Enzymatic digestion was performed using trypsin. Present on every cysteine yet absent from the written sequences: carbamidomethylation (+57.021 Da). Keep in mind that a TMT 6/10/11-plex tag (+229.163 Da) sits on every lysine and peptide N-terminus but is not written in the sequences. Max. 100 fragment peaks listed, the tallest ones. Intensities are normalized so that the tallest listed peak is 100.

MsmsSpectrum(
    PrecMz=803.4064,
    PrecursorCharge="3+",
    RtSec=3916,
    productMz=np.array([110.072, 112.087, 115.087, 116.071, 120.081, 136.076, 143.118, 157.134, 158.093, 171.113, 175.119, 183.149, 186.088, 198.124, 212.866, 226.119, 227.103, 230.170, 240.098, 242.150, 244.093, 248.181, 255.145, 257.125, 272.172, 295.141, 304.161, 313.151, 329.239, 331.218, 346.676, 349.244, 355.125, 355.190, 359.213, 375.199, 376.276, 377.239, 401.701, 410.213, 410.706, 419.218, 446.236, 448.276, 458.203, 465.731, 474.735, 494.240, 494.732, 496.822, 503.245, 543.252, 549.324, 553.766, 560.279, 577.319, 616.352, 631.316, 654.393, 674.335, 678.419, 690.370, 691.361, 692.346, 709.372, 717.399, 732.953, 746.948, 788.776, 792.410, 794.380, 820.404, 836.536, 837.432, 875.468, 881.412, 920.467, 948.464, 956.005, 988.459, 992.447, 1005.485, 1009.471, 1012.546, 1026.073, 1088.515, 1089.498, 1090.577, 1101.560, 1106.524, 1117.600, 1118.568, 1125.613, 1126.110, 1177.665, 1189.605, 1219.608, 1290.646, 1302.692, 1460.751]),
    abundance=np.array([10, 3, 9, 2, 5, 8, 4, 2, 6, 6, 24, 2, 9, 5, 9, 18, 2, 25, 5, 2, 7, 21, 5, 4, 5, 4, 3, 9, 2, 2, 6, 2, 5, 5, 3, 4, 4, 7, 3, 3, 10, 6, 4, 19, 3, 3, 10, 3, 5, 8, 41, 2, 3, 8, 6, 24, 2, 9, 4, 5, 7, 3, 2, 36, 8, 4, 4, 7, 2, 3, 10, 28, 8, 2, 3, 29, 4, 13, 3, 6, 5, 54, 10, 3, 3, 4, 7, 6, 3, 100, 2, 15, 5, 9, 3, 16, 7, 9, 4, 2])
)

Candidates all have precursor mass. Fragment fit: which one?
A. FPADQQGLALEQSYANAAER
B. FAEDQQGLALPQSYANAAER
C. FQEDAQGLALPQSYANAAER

B, FAEDQQGLALPQSYANAAER.

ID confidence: 99%
Labelled peaks:
175.119: y1+
304.161: y2+
375.199: y3+
446.236: y4+
560.279: y5+
631.316: y6+
794.380: y7+
881.412: y8+
1009.471: y9+
1106.524: y10+
553.766: y10++
1219.608: y11+
1290.646: y12+
1460.751: y14+
377.239: b1+
448.276: b2+
577.319: b3+
692.346: b4+
820.404: b5+
948.464: b6+
1005.485: b7+
1118.568: b8+
1189.605: b9+
1302.692: b10+
158.093: y1-NH3+
543.252: y5-NH3+
992.447: y9-NH3+
1088.515: y10-H2O+
1089.498: y10-NH3+
674.335: b4-H2O+
988.459: b7-NH3+
349.244: a1+
549.324: a3+
792.410: a5+
920.467: a6+
1090.577: a8+
143.118: int GL-CO
171.113: int GL
186.088: int QG
198.124: int PQ-CO
226.119: int PQ
242.150: int GLA
244.093: int DQ
257.125: int QQ
295.141: int PQS-H2O
313.151: int PQS
112.087: R-NH3 immonium
120.081: F immonium
136.076: Y immonium
230.170: tag ion